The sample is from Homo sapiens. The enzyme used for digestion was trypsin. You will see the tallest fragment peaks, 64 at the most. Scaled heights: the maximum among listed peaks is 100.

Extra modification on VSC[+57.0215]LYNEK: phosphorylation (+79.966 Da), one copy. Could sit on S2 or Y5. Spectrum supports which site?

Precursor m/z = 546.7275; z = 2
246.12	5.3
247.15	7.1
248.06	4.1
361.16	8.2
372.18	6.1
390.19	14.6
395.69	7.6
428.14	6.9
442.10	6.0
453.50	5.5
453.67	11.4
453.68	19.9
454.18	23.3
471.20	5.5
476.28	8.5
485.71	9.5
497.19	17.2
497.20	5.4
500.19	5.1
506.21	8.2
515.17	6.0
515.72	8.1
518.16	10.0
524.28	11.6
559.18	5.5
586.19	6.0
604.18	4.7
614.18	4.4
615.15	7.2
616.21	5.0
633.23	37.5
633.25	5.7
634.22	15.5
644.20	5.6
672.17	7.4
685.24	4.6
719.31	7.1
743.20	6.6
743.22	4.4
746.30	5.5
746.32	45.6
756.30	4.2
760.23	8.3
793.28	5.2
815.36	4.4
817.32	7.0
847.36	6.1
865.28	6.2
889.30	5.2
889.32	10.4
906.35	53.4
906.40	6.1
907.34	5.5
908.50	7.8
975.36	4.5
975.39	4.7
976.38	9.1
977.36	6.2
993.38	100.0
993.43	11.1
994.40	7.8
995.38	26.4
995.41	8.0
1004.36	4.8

Modification site Y5, peptide VSC[+57.0215]LY[+79.9663]NEK. There is a fit between y4 at 633.23, y5 at 746.32 and y6 at 906.35 and Y5, and none between y4 at 633.23, y5 at 746.32 and y6 at 906.35 and S2.

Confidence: 0.99
Matched peaks: [(361.16, "int. SC[+57.0215]L"), (390.19, "y3"), (453.67, "y6^2"), (497.19, "y7^2"), (616.21, "y4-17"), (633.23, "y4"), (685.24, "b5-18"), (746.32, "y5"), (889.32, "y6-17"), (906.35, "y6"), (975.36, "y7-18"), (993.38, "y7")]